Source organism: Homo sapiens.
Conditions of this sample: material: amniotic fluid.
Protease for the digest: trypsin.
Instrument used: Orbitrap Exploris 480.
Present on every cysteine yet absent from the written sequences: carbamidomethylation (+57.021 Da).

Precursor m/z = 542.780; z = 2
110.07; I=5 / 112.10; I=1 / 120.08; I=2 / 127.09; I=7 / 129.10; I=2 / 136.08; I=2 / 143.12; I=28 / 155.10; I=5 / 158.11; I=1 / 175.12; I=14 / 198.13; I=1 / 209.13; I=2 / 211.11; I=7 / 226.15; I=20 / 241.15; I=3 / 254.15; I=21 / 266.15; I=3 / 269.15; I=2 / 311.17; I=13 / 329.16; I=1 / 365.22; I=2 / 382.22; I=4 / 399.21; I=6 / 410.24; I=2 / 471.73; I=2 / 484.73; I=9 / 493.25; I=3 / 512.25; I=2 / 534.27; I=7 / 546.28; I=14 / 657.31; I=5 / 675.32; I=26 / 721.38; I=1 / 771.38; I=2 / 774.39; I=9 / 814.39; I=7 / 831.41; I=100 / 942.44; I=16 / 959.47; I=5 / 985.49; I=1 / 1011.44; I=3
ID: (+26.02)-VQGVEFSHR (highly likely, 85%)
Modifications: an acetaldehyde adduct on the N-terminus; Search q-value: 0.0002; Protein: Apolipoprotein B-100 (APOB, P04114); Residues: 1859-1867; Species: Homo sapiens; Neutral mass: 1083.545 Da
Peak annotations: {"831.41": "y7+", "675.32": "y5+", "254.15": "b2+", "226.15": "a2+", "942.44": "y8-NH3+", "546.28": "y4+", "175.12": "y1+", "311.17": "b3+", "774.39": "y6+", "814.39": "y7-NH3+", "534.27": "precursor-NH3++", "399.21": "y3+", "657.31": "y5-H2O+", "959.47": "y8+", "410.24": "b4+", "120.08": "Imm-F", "471.73": "y8-NH3++", "329.16": "y5-H2O++"}